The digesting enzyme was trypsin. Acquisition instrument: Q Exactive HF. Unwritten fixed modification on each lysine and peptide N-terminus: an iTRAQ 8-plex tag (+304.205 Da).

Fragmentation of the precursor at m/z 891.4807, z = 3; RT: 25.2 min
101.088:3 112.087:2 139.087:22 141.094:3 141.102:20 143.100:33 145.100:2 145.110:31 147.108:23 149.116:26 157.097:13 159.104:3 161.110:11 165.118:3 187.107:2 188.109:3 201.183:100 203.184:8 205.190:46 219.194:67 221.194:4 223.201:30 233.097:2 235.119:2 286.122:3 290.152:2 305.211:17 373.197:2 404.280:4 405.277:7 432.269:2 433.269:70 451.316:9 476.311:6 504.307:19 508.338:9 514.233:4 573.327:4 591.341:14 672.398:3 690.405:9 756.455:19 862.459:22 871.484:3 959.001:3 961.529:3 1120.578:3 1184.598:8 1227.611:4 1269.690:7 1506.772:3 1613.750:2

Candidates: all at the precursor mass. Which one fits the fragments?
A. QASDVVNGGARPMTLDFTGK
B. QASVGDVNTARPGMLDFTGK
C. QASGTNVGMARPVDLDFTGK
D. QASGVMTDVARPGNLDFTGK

QASVGDVNTARPGMLDFTGK, labeled B. Matched b and y fragment ions: 9 for A, 13 for B, 9 for C and 9 for D.

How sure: 0.99
Matched peaks:
451.316: y1
508.338: y2
756.455: y4
871.484: y5
1269.690: y9
1120.578: y19(2+)
433.269: b1
504.307: b2
591.341: b3
690.405: b4
862.459: b6
961.529: b7
959.001: b16(2+)
573.327: b3-18
672.398: b4-18
405.277: a1
476.311: a2
286.122: PGM internal
514.233: PGMLD internal
112.087: imm. R-17
305.211: intact tag